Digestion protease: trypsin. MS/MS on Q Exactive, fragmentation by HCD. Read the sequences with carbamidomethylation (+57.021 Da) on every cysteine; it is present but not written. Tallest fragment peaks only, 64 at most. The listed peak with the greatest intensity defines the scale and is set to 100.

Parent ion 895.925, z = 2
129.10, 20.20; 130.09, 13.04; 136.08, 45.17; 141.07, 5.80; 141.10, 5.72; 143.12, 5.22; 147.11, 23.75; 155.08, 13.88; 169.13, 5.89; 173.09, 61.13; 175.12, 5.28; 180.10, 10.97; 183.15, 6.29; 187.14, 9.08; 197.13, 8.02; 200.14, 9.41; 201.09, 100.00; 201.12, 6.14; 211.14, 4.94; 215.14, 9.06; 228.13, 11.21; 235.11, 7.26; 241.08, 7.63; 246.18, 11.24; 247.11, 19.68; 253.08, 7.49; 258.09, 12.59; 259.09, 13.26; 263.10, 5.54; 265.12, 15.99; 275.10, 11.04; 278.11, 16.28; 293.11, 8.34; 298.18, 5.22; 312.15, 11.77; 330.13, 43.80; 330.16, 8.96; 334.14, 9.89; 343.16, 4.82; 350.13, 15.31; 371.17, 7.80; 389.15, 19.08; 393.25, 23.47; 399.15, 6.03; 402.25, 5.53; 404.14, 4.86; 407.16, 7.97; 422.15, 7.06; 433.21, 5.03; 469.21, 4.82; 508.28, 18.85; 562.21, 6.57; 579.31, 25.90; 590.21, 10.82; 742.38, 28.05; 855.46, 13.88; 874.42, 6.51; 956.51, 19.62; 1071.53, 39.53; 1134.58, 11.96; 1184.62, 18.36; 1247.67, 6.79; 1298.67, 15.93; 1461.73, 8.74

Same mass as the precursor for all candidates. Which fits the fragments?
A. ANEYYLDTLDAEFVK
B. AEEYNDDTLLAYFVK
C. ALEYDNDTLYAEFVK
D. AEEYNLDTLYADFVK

AEEYNLDTLYADFVK, listed as D.

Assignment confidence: very high
Fragment annotation: 201.09 -> b2 | 173.09 -> a2 | 136.08 -> Y immonium | 330.13 -> b3 | 1071.53 -> y9 | 742.38 -> y6 | 579.31 -> y5 | 147.11 -> y1 | 393.25 -> y3 | 129.10 -> y1-H2O | 956.51 -> y8 | 389.15 -> internal-EYN-H2O | 508.28 -> y4 | 1184.62 -> y10 | 278.11 -> internal-YN | 265.12 -> internal-EY-CO | 1298.67 -> y11 | 350.13 -> internal-YAD | 855.46 -> y7 | 259.09 -> internal-EE | 130.09 -> y1-NH3 | 312.15 -> internal-LDT-H2O | 246.18 -> y2 | 228.13 -> internal-NL | 275.10 -> internal-EY-H2O | 590.21 -> b5-NH3 | 334.14 -> internal-ADF | 200.14 -> internal-NL-CO | 187.14 -> internal-TL-CO | 215.14 -> internal-TL | 330.16 -> internal-LDT | 1461.73 -> y12 | 293.11 -> internal-EY | 197.13 -> internal-TL-H2O | 407.16 -> internal-EYN | 241.08 -> internal-EE-H2O | 235.11 -> internal-YA | 422.15 -> internal-EEY | 263.10 -> internal-DF | 433.21 -> internal-ADFV | 404.14 -> internal-EEY-H2O | 343.16 -> internal-NLD